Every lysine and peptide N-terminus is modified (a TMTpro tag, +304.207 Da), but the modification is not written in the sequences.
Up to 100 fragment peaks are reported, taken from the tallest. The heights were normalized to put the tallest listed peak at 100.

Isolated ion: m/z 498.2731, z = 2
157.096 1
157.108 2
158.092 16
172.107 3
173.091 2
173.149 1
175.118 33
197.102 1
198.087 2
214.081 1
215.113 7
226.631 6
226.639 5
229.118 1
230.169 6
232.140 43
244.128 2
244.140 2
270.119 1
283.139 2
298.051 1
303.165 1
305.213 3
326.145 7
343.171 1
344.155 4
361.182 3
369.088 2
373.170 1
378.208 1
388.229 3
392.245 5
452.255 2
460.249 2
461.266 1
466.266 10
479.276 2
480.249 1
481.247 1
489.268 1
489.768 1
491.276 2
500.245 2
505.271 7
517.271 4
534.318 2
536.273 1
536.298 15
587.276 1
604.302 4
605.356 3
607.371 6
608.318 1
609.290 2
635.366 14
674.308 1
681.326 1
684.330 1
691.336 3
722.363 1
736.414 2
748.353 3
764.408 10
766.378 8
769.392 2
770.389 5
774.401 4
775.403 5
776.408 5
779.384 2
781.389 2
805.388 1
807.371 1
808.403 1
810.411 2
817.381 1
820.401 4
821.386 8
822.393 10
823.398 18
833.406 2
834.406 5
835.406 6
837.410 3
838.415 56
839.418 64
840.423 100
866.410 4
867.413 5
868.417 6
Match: SSGVEGR, probability 0.99
Modifications: only the fixed ones; Molecular formula: C34[13C]7H71N11[15N]2O15; Theoretical neutral mass: 994.5368 Da; Precursor error: -5.2 ppm; Matched intensity: 31%; Bonds covered: 6 of 6; Protein match: Hexokinase-2 (Hk2, O08528); Protein positions: 177-183; Residues whose order the peaks leave open: none
Peaks accounted for:
y1-H2O 157.108
y1-NH3 158.092
y1 175.118
y2-NH3 215.113
y2 232.140
SGV internal 244.128
cleaved tag 305.213
y3-H2O 343.171
y3-NH3 344.155
y3 361.182
SGVE internal 373.170
b1 392.245
y4 460.249
b2-H2O 461.266
b2 479.276
prec-H2O^2 489.268
prec-H2O^2 13C 489.768
y5-NH3 500.245
y5 517.271
b3 536.298
y6-NH3 587.276
y6 604.302
a4 607.371
b4 635.366
a5 736.414
b5 764.408

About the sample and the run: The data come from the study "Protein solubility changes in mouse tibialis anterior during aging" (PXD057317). The sample derives from Mus musculus. Sample conditions: material: tibialis anterior muscle; fraction: 30. Proteolysis was carried out with trypsin. Note that the data were acquired on Orbitrap Exploris 480 with HCD fragmentation.